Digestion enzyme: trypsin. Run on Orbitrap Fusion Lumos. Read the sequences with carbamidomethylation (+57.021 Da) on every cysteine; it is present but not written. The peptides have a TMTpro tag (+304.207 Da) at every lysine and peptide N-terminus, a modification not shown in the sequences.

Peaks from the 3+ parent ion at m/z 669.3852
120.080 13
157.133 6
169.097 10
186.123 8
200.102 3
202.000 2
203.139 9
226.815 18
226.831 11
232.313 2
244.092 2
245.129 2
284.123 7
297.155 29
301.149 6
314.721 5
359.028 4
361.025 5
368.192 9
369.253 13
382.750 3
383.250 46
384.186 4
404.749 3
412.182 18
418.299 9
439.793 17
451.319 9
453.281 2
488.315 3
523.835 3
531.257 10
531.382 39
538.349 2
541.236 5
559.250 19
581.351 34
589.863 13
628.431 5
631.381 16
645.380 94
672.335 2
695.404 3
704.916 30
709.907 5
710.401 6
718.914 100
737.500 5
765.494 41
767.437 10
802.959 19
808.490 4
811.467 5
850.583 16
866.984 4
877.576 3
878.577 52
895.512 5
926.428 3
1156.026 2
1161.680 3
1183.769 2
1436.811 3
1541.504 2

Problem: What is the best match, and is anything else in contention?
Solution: LLPHIPADQFPAQALA
Estimated confidence: 99%
Competing matches: n/a

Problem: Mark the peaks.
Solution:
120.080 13 immonium F
157.133 6 ?
169.097 10 internal PA
186.123 8 ?
200.102 3 internal AQ
202.000 2 ?
203.139 9 y2
226.815 18 ?
226.831 11 ?
232.313 2 ?
244.092 2 internal DQ
245.129 2 internal FP
284.123 7 internal PAD
297.155 29 internal PAQ
301.149 6 ?
314.721 5 ?
359.028 4 ?
361.025 5 ?
368.192 9 internal PAQA
369.253 13 ?
382.750 3 ?
383.250 46 b4(2+)
384.186 4 ?
404.749 3 ?
412.182 18 internal PADQ
418.299 9 b1
439.793 17 b5(2+)
451.319 9 ?
453.281 2 ?
488.315 3 b6(2+)
523.835 3 b7(2+)
531.257 10 ?
531.382 39 b2
538.349 2 ?
541.236 5 ?
559.250 19 internal PADQF
581.351 34 b8(2+)
589.863 13 ?
628.431 5 b3
631.381 16 ?
645.380 94 b9(2+)
672.335 2 ?
695.404 3 ?
704.916 30 ?
709.907 5 b10-18(2+)
710.401 6 b10-17(2+)
718.914 100 b10(2+)
737.500 5 a4
765.494 41 b4
767.437 10 b11(2+)
802.959 19 b12(2+)
808.490 4 ?
811.467 5 ?
850.583 16 a5
866.984 4 b13(2+)
877.576 3 ?
878.577 52 b5
895.512 5 ?
926.428 3 ?
1156.026 2 ?
1161.680 3 b8
1183.769 2 ?
1436.811 3 b10
1541.504 2 ?

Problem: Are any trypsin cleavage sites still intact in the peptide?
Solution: There are none.

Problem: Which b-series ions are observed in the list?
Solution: b1, b2, b3, b4, b5, b6, b7, b8, b9, b10, b11, b12 and b13.

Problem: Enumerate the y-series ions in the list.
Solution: y2.

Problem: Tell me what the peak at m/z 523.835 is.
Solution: That's b7(2+) at m/z 523.835, in other words the first 7 residues (LLPHIPA), charge 2+.